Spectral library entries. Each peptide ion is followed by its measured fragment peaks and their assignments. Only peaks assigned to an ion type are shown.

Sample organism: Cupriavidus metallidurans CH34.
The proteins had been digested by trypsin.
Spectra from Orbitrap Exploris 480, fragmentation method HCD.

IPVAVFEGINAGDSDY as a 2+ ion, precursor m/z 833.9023
182.0813=79 = y1
183.1489=52 = a2
211.1439=58 = b2
297.1101=62 = y2
310.2122=30 = b3
381.2502=53 = b4
480.3222=59 = b5
627.3886=29 = b6
813.4469=100 = b8
Estimated confidence: 0.99

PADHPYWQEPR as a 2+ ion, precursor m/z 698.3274
158.0922=1 = y1-NH3
159.0914=2 = imm. W
169.0971=3 = b2
175.1188=6 = y1
225.0981=15 = internal DH-CO
233.1282=3 = internal PY-CO
235.1184=4 = internal HP
253.0929=10 = internal DH
254.1602=1 = y2-H2O
255.1449=7 = y2-NH3
261.1237=3 = internal PY
272.1716=40 = y2
284.1240=14 = b3
315.1439=1 = internal WQ
324.1298=5 = internal ADH
393.1877=26 = a4
401.2142=2 = y3
403.1698=3 = b4-H2O
421.1830=17 = b4
444.1887=1 = internal WQE
447.2018=2 = internal PYW
488.2376=4 = y7++
518.2357=2 = b5
529.2723=4 = y4
547.7618=5 = y8-H2O++
556.7678=3 = y8++
575.2631=3 = internal PYWQ
614.2784=1 = y9++
640.7902=1 = y10-H2O++
649.7977=1 = y10++
650.3024=2 = y10++ iso1
681.2960=3 = b6
689.3224=3 = parent-H2O++
704.3029=5 = internal PYWQE
715.3527=10 = y5
878.4152=12 = y6
958.4395=3 = y7-NH3
975.4674=100 = y7
995.4359=2 = b8
1096.4871=1 = a9
1112.5220=7 = y8
1124.4846=4 = b9
1227.5577=3 = y9
1298.5935=2 = y10
Estimated confidence: 0.99

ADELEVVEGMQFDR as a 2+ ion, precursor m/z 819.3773
158.0927=13 = y1-NH3
159.0763=15 = a2
175.1189=62 = y1
187.0711=71 = b2
201.1230=8 = internal EV-CO
211.1064=4 = internal EV-H2O
215.1393=12 = internal EL-CO
217.0805=4 = internal DE-CO
225.1227=9 = internal EL-H2O
229.1182=12 = internal EV
243.1339=34 = internal EL
245.0770=20 = internal DE
273.1206=7 = y2-NH3
286.1404=7 = internal VEG
288.1185=7 = a3
290.1476=6 = y2
298.1034=11 = b3-H2O
316.1134=83 = b3
342.2045=6 = internal LEV
354.1678=7 = internal ELE-H2O
358.1604=14 = internal DEL
372.1765=6 = internal ELE
401.2041=7 = a4
411.1873=6 = b4-H2O
429.1985=16 = b4
437.2150=10 = y3
487.2043=6 = internal DELE
530.2426=8 = a5
558.2395=20 = b5
565.2709=11 = y4
657.3117=8 = b6
696.3144=7 = y5
753.3337=67 = y6
864.3658=6 = y7-H2O
882.3758=75 = y7
964.4135=4 = y8-NH3
981.4443=100 = y8
1062.4983=4 = y9-H2O
1080.5127=68 = y9
1209.5547=56 = y10
1322.6483=10 = y11
Estimated confidence: 0.99